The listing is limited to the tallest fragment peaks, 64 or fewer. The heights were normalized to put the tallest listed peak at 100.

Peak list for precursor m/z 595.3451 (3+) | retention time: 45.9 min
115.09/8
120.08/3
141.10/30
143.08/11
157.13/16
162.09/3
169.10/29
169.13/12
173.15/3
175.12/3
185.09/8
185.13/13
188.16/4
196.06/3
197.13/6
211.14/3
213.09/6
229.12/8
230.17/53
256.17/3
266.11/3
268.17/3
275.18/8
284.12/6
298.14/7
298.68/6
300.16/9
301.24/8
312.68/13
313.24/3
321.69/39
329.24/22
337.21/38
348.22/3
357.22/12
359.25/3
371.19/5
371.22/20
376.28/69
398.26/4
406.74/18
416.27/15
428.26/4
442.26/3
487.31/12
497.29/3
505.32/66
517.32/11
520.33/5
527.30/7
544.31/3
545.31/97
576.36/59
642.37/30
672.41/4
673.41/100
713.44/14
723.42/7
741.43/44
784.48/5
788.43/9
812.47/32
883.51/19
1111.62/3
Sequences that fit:
1. (+229.16)-VSEPVAALDPAEK(+229.16)	firm
Modifications: a TMT 6/10/11-plex tag on the N-terminus and a TMT 6/10/11-plex tag on K13; Calculated monoisotopic mass: 1783.0133 Da; Precursor mass error: +0.1 ppm; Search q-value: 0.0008; Source protein: Myomesin-1 (Myom1, Q62234); Location: 578-590; Protein's organism: Mus musculus; Neutral mass: 1783.013 Da; Residues the ladder does not order: none
Peak annotations: 115.09 is internal AA-CO, 141.10 is internal PA-CO, 143.08 is internal AA, 157.13 is internal AL-CO, 169.10 is internal PA, 169.13 is internal PV-CO, 185.09 is internal DP-CO, 185.13 is internal AL, 197.13 is internal PV, 213.09 is internal DP, 229.12 is internal LD, 230.17 is whole tag, 256.17 is internal AAL, 268.17 is internal PVA, 284.12 is internal DPA, 298.14 is internal PAE, 300.16 is internal ALD, 301.24 is a1, 329.24 is b1, 337.21 is y4++, 359.25 is y1-NH3, 371.19 is internal AALD, 376.28 is y1, 398.26 is b2-H2O, 416.27 is b2, 442.26 is y6-H2O++, 487.31 is y2-H2O, 505.32 is y2, 517.32 is a3, 527.30 is b3-H2O, 545.31 is b3, 576.36 is y3, 642.37 is b4, 673.41 is y4, 713.44 is a5, 723.42 is b5-H2O, 741.43 is b5, 784.48 is a6, 788.43 is y5, 812.47 is b6, 883.51 is b7, 1111.62 is b9

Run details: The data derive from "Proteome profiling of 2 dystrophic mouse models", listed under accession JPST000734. The sample under study is from Mus musculus. Recorded for this sample: strain: C57BL/6 background; material: tibialis anterior muscle; health: mixed: healthy and Duchenne muscular dystrophy models; multiplexed genotypes: wild type, mdx, mdx52 (3 mice each); fraction: IEF fraction 28. The peptides come from proteins digested with trypsin. The measurements used Q Exactive as the mass spectrometer and HCD for fragmentation.